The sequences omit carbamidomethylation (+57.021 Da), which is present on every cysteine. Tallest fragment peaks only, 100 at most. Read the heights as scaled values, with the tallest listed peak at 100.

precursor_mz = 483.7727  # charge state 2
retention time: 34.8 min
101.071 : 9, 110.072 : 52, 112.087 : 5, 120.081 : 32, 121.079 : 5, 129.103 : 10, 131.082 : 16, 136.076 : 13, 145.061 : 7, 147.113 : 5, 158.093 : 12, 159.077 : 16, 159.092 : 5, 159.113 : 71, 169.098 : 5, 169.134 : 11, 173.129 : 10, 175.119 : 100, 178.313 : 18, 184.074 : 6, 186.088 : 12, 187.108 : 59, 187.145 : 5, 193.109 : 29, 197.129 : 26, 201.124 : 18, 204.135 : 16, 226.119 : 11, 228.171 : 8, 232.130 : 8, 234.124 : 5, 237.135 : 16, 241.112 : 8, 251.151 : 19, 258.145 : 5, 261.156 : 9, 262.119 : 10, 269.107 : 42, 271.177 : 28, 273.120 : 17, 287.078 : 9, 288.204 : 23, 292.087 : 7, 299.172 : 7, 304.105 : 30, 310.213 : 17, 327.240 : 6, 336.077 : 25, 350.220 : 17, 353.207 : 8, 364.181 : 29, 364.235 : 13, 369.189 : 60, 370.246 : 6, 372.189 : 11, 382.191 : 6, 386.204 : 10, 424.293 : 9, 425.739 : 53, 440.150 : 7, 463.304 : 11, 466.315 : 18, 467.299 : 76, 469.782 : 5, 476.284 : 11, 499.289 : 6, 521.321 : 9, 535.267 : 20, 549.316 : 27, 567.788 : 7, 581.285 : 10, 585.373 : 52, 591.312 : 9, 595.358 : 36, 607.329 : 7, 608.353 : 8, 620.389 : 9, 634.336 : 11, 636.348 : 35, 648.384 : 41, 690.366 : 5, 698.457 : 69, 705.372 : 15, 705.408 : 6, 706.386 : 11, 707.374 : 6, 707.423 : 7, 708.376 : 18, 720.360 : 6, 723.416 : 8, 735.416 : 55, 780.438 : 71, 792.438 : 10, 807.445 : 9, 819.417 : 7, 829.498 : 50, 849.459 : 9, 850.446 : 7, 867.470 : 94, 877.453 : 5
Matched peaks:
immonium Q 101.071
immonium H 110.072
a2 159.113
b2-H2O 169.098
b2 187.108
b3-H2O 226.119
y3 232.130
int(SGQ) 273.120
int(GQI) 299.172
int(LHV) 350.220
int(ILH) 364.235
y4 369.189
b4 372.189
int(SGQI) 386.204
int(ILHV) 463.304
y6 595.358
y7-NH3 706.386
a7 707.423
y7 723.416
b7 735.416
y8 780.438
y9-H2O 849.459
y9-NH3 850.446
y9 867.470
Assignment: VSGQILHVGG, probability 99%
Modifications: none
Monoisotopic mass: 965.5294 Da
Precursor mass error: +1.5 ppm
Intensity explained: 33%
Bonds covered: 6 of 9
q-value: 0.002
Measured neutral mass: 965.531 Da

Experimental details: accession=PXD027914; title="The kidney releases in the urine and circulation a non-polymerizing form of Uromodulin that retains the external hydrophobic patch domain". In terms of species, the sample is from Homo sapiens. The sample: method: Orbitrap Fusion Lumos, trypsin digest, EThcD. Protein cleavage by trypsin. The method of fragmentation was HCD.